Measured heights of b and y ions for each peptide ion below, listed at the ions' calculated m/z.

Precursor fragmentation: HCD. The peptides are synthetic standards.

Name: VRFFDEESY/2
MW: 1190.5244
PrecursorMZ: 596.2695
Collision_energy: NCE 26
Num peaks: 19
182.081 77 y1+
256.177 6 b2+
269.113 70 y2+
333.174 1 b5++
397.695 4 b6++
398.156 2 y3+
403.245 2 b3+
462.217 7 b7++
505.733 11 b8++
527.198 1 y4+
550.314 11 b4+
642.225 1 y5+
665.341 22 b5+
789.294 1 y6+
794.383 31 b6+
923.426 100 b7+
936.362 1 y7+
1010.458 68 b8+
1092.463 1 y8+

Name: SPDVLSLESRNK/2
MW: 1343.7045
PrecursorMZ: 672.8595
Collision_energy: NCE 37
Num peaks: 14
147.113 18 y1+
185.092 22 b2+
261.156 4 y2+
300.119 100 b3+
399.187 35 b4+
504.289 22 y4+
512.271 11 b5+
629.344 5 y11++
633.331 20 y5+
746.416 21 y6+
833.448 97 y7+
946.532 68 y8+
1045.600 13 y9+
1160.627 22 y10+

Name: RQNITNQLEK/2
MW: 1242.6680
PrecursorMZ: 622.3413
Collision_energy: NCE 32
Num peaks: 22
147.113 49 y1+
276.155 37 y2+
285.167 4 b2+
307.174 9 b5++
364.196 18 b6++
389.239 22 y3+
399.210 7 b3+
428.225 43 b7++
484.767 8 b8++
512.294 37 b4+
517.298 4 y4+
549.289 2 b9++
613.342 59 b5+
631.341 6 y5+
727.385 42 b6+
732.389 8 y6+
845.473 1 y7+
855.443 100 b7+
959.516 3 y8+
968.527 52 b8+
1087.574 3 y9+
1097.570 65 b9+

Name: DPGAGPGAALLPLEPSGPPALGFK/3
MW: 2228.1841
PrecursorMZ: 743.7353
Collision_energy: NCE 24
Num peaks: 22
270.108 4 b3+
341.146 7 b4+
351.203 3 y3+
398.167 6 b5+
464.287 3 y4+
485.771 38 y10++
550.293 6 y11++
655.361 38 y13++
694.315 9 b9+
729.429 4 y7+
807.400 24 b10+
873.483 3 y9+
916.519 7 y19++
920.484 100 b11+
945.030 5 y20++
970.536 57 y10+
1017.536 2 b12+
1099.578 7 y11+
1130.620 5 b13+
1259.663 19 b14+
1309.715 11 y13+
1765.912 2 b20+

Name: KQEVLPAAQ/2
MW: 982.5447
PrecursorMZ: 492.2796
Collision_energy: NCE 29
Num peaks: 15
147.076 100 y1+
218.114 51 y2+
257.161 4 b2+
289.151 4 y3+
299.682 2 b5++
348.208 13 b6++
383.727 5 b7++
386.203 60 y4+
419.245 2 b8++
485.272 11 b4+
499.287 14 y5+
598.356 55 y6+
695.409 4 b6+
766.446 50 b7+
837.483 54 b8+

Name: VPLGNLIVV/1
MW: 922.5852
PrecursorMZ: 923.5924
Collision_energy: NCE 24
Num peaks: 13
197.128 1 b2+
310.213 1 b3+
330.239 1 y3+
367.234 1 b4+
443.323 1 y4+
481.277 7 b5+
557.366 1 y5+
594.361 39 b6+
614.387 2 y6+
707.445 100 b7+
727.471 1 y7+
806.513 82 b8+
824.524 9 y8+

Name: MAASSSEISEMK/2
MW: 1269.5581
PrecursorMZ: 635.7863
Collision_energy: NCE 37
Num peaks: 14
147.113 17 y1+
203.085 100 b2+
274.122 34 b3+
278.153 32 y2+
361.154 3 b4+
407.196 10 y3+
494.228 56 y4+
607.312 24 y5+
736.355 11 y6+
823.387 23 y7+
910.419 28 y8+
997.451 33 y9+
1068.488 34 y10+
1139.525 16 y11+